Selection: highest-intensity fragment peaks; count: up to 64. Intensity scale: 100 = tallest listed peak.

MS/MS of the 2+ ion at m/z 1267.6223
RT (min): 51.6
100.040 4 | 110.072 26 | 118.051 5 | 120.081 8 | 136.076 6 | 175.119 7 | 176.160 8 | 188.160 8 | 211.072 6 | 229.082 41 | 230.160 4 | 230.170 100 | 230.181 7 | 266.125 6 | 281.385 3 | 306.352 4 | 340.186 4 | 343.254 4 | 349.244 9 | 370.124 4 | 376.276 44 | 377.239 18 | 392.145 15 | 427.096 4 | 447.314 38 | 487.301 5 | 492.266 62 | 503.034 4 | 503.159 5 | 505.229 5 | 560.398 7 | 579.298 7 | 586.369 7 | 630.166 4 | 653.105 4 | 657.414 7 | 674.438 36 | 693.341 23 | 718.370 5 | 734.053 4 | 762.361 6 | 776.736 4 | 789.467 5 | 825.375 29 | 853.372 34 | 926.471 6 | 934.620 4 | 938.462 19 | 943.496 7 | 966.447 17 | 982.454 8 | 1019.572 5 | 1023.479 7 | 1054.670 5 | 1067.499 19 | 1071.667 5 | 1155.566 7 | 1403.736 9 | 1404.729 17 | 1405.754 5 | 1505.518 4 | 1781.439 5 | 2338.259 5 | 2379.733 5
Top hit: [+229.1629]-FDSNC[+57.0215]ITPGTEFM[+15.9949]DNLAK[+229.1629] [almost certain, 98%]
PTMs: a TMT 6/10/11-plex tag on the N-terminus, carbamidomethylation on C5, oxidation on M13 and a TMT 6/10/11-plex tag on K18
Cleavages seen: 12 of 17
Source protein: 5'-3' exoribonuclease 2 (Xrn2, Q9DBR1)
Residues: 155-172
Taxon: Mus musculus
Precursor neutral mass: 2533.230 Da
Order taken from the database: P8-M13
Peak assignments: 120.081 [imm. F] | 230.170 [tag ion] | 349.244 [a1] | 376.276 [y1] | 377.239 [b1] | 447.314 [y2] | 492.266 [b2] | 560.398 [y3] | 579.298 [b3] | 657.414 [y4-NH3] | 674.438 [y4] | 693.341 [b4] | 789.467 [y5] | 825.375 [a5] | 853.372 [b5] | 938.462 [a6] | 966.447 [b6] | 1019.572 [y7-CH4SO] | 1067.499 [b7] | 1403.736 [y11-CH4SO]

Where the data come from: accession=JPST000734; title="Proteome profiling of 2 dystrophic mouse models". The sample originates from Mus musculus. Sample conditions: strain: C57BL/6 background; material: tibialis anterior muscle; health: mixed: healthy and Duchenne muscular dystrophy models; multiplexed genotypes: wild type, mdx, mdx52 (3 mice each); fraction: IEF fraction 15. Proteins were proteolysed with trypsin. Run on Q Exactive, fragmented with HCD.